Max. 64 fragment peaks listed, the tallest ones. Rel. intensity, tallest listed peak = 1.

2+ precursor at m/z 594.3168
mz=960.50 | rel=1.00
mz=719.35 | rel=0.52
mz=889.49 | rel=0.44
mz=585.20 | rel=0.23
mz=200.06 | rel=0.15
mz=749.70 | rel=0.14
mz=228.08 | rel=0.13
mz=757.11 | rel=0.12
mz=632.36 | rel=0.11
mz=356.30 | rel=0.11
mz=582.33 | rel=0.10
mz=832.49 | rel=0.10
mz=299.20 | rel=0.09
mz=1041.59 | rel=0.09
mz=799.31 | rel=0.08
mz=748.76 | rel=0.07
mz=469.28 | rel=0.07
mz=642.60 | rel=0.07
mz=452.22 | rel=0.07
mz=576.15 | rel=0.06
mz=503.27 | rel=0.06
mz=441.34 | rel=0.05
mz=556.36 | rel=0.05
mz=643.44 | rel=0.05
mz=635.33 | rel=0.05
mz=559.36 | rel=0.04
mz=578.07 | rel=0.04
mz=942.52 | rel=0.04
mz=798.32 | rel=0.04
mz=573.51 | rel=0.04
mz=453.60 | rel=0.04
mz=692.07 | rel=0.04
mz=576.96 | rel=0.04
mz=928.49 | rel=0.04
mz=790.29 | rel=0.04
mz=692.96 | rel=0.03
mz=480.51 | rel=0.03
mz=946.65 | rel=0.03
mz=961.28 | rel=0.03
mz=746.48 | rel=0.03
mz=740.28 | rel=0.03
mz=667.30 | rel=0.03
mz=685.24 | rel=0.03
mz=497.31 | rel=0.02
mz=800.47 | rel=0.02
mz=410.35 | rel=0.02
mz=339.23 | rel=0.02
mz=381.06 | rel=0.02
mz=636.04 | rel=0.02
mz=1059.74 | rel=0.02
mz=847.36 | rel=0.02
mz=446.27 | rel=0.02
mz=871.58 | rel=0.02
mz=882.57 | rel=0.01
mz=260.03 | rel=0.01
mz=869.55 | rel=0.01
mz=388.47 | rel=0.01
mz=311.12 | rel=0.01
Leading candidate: (+57.02)-AVAGLSEDQLK
Certainty: 75%
Neutral mass: 1186.619 Da
Fragment ions: 503.27: y4+; 632.36: y5+; 719.35: y6+; 832.49: y7+; 889.49: y8+; 960.50: y9+; 228.08: b2+; 299.20: b3+; 356.30: b4+; 469.28: b5+; 556.36: b6+; 685.24: b7+; 928.49: b9+; 1041.59: b10+; 942.52: y9-H2O+; 339.23: b4-NH3+; 667.30: b7-H2O+; 200.06: a2+; 441.34: a5+; 585.20: prec-H2O++

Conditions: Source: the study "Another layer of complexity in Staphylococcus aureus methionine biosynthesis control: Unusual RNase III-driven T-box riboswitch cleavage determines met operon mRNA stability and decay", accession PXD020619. Sample species: Staphylococcus aureus subsp. aureus str. Newman. Experimental condition: strain: Newman; material: cells; medium: chemically defined medium without methionine; treatment: methionine addition after methionine deprivation; dose: 10 mM methionine. Enzymatic digestion was performed using trypsin. MS2 resolution: low (0.5 m/z tolerance).